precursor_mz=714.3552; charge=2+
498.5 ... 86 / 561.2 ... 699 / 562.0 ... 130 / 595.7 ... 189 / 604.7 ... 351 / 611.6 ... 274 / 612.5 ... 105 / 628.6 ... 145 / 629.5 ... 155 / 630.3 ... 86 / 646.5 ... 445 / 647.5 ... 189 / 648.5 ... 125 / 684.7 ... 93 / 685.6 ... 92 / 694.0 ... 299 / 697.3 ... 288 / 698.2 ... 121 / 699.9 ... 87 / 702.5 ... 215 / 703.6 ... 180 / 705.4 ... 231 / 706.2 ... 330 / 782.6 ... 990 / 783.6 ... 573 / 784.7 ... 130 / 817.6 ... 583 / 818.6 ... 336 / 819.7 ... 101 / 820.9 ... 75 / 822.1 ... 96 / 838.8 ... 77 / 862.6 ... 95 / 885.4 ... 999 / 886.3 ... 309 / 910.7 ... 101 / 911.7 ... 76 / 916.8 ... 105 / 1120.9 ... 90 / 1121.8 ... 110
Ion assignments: [(561.2, "y_9++"), (604.7, "y_10++"), (646.5, "b_6"), (647.5, "b_6 13C"), (705.4, "precursor-H2O++"), (706.2, "precursor-NH3++"), (782.6, "y_6"), (783.6, "y_6 13C"), (910.7, "y_7")]
Likeliest peptide: GYSPLQPPYFMK (probable)
Modifications: none
Elemental formula: C69H98N14O17S
Calculated monoisotopic mass: 1426.6955 Da
Share of listed intensity explained: 40%
Bonds covered: 4 of 11
Precursor neutral mass: 1426.696 Da
Stretches of unproven order: G1-Y2, P4-L5, P7-K12

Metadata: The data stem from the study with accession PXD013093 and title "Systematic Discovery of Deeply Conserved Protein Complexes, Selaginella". The sample was obtained from Selaginella moellendorffii. Conditions of this sample: run type: fraction series; material: green tissue; extract: native protein extract, size exclusion chromatography; fraction: SEC fraction 26. Proteins were digested with trypsin. Source instrument: Orbitrap Fusion Lumos. Fragment masses are of low resolution, good to about 0.5 m/z.